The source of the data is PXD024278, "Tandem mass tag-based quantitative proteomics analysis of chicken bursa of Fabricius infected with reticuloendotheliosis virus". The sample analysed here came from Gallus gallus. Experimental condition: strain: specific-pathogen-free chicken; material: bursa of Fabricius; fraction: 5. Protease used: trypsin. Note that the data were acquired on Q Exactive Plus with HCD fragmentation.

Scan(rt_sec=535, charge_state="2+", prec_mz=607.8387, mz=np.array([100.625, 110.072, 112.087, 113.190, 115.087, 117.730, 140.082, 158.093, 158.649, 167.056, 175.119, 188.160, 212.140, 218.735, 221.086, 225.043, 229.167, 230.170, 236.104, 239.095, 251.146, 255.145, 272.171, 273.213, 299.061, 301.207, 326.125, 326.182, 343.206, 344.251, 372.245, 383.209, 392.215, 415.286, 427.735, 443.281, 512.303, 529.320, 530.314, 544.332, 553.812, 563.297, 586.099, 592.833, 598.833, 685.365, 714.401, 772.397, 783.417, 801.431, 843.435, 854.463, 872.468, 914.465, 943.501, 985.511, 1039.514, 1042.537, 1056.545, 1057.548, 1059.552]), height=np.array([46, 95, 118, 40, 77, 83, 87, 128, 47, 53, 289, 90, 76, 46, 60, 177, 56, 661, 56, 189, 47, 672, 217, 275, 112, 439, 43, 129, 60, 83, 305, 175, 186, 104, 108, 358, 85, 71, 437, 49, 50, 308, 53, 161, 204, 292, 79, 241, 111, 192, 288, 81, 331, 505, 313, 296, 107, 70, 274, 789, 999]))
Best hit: [+229.1629]-AAASPSSAAPR
Est. probability: 0.99
Chemical formula: C48[13C]4H88N15[15N]O17; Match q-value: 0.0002; From protein: Lysyl oxidase homolog (LOX, A0A8V0XAJ0); Position in protein: 134-144; Protein's organism: Gallus gallus; Order not shown by the fragments: P5-S6
Peak assignments: 255.145 -> y2-NH3, 230.170 -> whole tag, 914.465 -> y10, 301.207 -> b1, 530.314 -> b4, 443.281 -> b3, 872.468 -> b8, 943.501 -> b9, 372.245 -> b2, 685.365 -> y7, 175.119 -> y1, 843.435 -> y9, 273.213 -> a1, 772.397 -> y8, 272.171 -> y2, 598.833 -> parent-H2O 2+, 801.431 -> b7, 326.182 -> y3-NH3, 158.093 -> y1-NH3, 112.087 -> imm R-NH3, 783.417 -> b7-H2O, 415.286 -> a3, 512.303 -> b4-H2O, 344.251 -> a2, 854.463 -> b8-H2O, 714.401 -> b6, 343.206 -> y3, 251.146 -> y5 2+